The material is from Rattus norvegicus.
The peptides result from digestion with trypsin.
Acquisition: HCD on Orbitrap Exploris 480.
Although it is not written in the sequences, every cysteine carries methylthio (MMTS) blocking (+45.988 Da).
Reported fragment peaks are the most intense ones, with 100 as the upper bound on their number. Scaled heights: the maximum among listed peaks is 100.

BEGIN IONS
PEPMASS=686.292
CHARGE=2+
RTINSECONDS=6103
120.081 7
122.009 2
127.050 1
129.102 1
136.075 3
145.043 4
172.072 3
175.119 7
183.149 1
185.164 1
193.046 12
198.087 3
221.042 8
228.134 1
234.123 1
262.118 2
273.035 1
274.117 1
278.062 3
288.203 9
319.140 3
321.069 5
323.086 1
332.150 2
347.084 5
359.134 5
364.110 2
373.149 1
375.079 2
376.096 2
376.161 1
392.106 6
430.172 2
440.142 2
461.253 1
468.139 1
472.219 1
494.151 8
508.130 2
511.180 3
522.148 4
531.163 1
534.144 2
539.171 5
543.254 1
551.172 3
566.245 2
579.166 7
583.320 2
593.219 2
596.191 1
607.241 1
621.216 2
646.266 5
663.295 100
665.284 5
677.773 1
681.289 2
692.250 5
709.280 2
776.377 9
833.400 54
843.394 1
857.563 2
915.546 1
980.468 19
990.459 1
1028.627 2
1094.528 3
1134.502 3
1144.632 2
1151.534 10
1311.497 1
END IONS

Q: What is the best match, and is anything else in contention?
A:
* ACGNFGIPCELR (confidence 99%)

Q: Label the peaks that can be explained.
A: y1 = 175.119, y2 = 288.203, y4 = 566.245, y5 = 663.295, y6 = 776.377, y7 = 833.400, y8 = 980.468, y10 = 1151.534, b2 = 221.042, b3 = 278.062, b4 = 392.106, b5 = 539.171, b6 = 596.191, b7 = 709.280, y5-NH3 = 646.266, y10-NH3 = 1134.502, b4-NH3 = 375.079, b5-NH3 = 522.148, b6-NH3 = 579.166, b7-NH3 = 692.250, a2 = 193.046, a4 = 364.110, a5 = 511.180, a7 = 681.289, p-NH3^2 = 677.773, internal GN = 172.072, internal NF-CO = 234.123, internal NF = 262.118, internal GNF = 319.140, internal CGN = 321.069, internal PCE = 376.096, internal GNFG = 376.161, internal CGNF = 468.139, imm(F) = 120.081